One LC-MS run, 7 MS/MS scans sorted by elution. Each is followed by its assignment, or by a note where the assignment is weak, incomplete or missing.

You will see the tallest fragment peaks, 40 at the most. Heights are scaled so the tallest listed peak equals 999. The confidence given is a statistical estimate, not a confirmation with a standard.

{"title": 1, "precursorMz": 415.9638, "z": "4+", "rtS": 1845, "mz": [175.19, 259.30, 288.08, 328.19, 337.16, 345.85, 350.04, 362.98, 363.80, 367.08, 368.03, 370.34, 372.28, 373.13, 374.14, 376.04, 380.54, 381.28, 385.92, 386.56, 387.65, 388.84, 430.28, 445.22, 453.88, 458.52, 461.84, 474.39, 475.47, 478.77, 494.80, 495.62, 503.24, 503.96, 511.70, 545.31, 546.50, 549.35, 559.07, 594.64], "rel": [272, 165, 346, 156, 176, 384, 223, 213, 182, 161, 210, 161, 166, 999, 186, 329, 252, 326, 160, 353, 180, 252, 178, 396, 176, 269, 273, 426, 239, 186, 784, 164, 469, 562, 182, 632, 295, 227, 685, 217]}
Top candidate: NRC(cam)K(cam)GTDVQAWIR (uncertain); NRC(cam)KGTD(cam)VQAWIR (outside chance)
Labelled peaks (top candidate): 373.13 = b9+++, 494.80 = y8++ or b8++, 559.07 = b9++, 545.31 = y4, 474.39 = y3, 445.22 = b7++, 386.56 = y6++, 288.08 = y2, 546.50 = y4 isotope, 175.19 = y1, 594.64 = b10++, 337.16 = b5++ or y5++

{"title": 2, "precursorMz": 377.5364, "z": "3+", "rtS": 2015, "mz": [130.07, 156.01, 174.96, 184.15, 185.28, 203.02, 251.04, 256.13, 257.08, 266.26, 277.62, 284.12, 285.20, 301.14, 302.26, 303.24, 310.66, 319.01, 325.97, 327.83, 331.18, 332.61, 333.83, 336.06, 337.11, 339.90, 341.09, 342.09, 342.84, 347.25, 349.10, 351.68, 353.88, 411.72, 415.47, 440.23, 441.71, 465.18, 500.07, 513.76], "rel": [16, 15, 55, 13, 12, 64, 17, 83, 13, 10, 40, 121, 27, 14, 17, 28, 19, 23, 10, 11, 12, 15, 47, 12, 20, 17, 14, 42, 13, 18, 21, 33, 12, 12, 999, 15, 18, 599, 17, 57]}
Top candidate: DSVYILH(cam)AR (uncertain)
Labelled peaks: 415.47 = y6++, 465.18 = b4 or y7++, 284.12 = b3-H2O, 203.02 = b2, 333.83 = y5++

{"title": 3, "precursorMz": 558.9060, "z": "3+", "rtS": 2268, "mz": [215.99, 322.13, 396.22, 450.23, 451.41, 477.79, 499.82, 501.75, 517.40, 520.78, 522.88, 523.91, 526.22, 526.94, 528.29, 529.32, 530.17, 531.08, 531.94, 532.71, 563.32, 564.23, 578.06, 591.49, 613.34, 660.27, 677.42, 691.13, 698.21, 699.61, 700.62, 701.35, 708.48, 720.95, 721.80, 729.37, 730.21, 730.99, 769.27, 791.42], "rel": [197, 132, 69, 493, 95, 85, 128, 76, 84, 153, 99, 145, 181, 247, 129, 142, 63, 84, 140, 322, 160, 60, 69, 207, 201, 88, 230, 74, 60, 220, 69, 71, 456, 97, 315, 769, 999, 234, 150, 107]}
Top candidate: SQGGGDDTAANNIQFR + an aluminium ion in place of three protons (+23.958 Da) (site open) (probable)
Labelled peaks: 730.21 = y14++, 450.23 = y3, 677.42 = y5 or b14++, 613.34 = b13++, 215.99 = b2, 526.22 = b6, 563.32 = y4, 322.13 = y2, 499.82 = b11++, 791.42 = y6, 451.41 = y3 isotope, 396.22 = y6++, 564.23 = y4 isotope

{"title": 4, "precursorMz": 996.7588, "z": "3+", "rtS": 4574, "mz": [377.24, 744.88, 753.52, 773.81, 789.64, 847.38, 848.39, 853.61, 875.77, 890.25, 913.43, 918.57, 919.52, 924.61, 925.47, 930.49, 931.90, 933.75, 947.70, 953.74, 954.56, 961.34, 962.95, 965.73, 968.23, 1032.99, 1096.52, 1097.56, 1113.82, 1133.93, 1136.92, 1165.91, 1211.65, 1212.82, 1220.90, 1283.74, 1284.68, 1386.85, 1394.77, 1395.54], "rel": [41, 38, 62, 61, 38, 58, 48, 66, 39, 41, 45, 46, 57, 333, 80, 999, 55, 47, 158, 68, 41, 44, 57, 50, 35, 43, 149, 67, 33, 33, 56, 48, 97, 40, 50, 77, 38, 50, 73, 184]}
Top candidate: LSPSFQGHVC(cam)GLC(cam)GNYDGN(deam)GNNDFTTR (favoured); LSPSFQGHVC(cam)GLC(cam)GNYDGNGN(deam)NDFTTR (outside chance)
Labelled peaks (top candidate): 930.49 = y25+++, 924.61 = y8, 1096.52 = y10, 1211.65 = y11, 925.47 = y8 isotope, 1283.74 = b12, 1394.77 = y25++, 953.74 = b9, 1097.56 = y10 isotope, 853.61 = y15++, 753.52 = y6, 1032.99 = b19++, 954.56 = b9 isotope, 1212.82 = y11 isotope, 1284.68 = b12 isotope, 744.88 = y13++

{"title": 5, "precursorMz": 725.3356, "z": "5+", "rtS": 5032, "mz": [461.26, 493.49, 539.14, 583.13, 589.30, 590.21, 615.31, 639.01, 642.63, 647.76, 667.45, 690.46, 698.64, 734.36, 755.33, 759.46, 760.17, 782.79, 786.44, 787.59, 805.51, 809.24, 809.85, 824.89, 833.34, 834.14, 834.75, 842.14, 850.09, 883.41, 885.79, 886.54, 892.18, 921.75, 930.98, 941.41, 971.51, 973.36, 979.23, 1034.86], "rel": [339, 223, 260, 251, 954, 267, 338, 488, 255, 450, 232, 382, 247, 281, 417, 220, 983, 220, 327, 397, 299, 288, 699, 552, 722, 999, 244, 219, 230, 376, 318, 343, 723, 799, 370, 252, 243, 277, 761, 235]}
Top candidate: HGLDNYRGYSLGNW(diox)VC(cam)AAKFESNFNTQATNR (uncertain)
Labelled peaks: 589.30 = y5, 833.34 = b14++, 639.01 = b11++, 690.46 = y6, 461.26 = y4, 590.21 = y5 isotope, 539.14 = b9++, 642.63 = b16+++, 667.45 = b12++, 850.09 = y15++

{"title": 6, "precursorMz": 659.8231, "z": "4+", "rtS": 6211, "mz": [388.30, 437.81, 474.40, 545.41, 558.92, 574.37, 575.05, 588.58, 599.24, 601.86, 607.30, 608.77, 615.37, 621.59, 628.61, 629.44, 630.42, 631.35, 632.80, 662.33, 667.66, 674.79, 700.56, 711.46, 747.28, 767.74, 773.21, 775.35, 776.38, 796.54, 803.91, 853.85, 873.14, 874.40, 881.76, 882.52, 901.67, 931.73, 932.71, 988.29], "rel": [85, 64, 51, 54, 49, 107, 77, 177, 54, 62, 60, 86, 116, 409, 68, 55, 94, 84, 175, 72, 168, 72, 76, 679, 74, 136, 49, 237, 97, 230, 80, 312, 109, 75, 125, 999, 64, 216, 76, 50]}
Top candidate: C(cam)SDEAVLVGDGLSWGRFGPWSK(cam)R (outside chance)
Labelled peaks: 621.59 = y16+++, 853.85 = y14++, 775.35 = b7, 931.73 = y16++, 588.58 = y15+++, 667.66 = y10++, 767.74 = y12++, 881.76 = y15++, 615.37 = y4-H2O, 873.14 = y15-H2O++, 574.37 = y9++, 776.38 = b7 isotope, 608.77 = b12++, 388.30 = b7++, 874.40 = b8, 662.33 = b6, 988.29 = y17++

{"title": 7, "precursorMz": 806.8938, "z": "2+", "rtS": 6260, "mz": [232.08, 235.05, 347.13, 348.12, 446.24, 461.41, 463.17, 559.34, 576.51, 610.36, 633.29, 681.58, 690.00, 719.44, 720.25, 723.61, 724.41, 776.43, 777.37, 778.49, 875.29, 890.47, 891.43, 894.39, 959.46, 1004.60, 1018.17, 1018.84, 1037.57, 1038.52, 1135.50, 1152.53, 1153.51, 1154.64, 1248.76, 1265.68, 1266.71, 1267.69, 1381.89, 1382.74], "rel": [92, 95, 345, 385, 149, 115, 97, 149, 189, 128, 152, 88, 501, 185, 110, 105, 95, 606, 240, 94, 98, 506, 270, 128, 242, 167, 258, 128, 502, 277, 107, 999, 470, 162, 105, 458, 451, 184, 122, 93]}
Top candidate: YAIIDFNGC(cam)LVDGR (secure)
Labelled peaks: 1152.53 = y10, 776.43 = y7, 890.47 = y8, 1037.57 = y9, 690.00 = y12++, 1153.51 = y10 isotope, 1265.68 = y11, 348.12 = b3, 347.13 = y3, 1038.52 = y9 isotope, 891.43 = y8 isotope, 777.37 = y7 isotope, 576.51 = b5 or y10++, 719.44 = y6, 633.29 = y11++, 559.34 = y5, 446.24 = y4, 894.39 = b8, 461.41 = b4, 720.25 = y6 isotope, 1135.50 = y10-NH3, 723.61 = b6, 235.05 = b2, 232.08 = y2

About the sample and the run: Material from Gallus gallus was analysed. Conditions of this sample: strain: Lohmann Tradition laying hens; material: egg vitelline membrane; time: 28 days storage; treatment: storage at 20 °C. Enzyme used for proteolysis: trypsin. The experiment used LTQ Orbitrap Velos as its mass spectrometer. The fragment scans are low resolution (about ±0.5 m/z).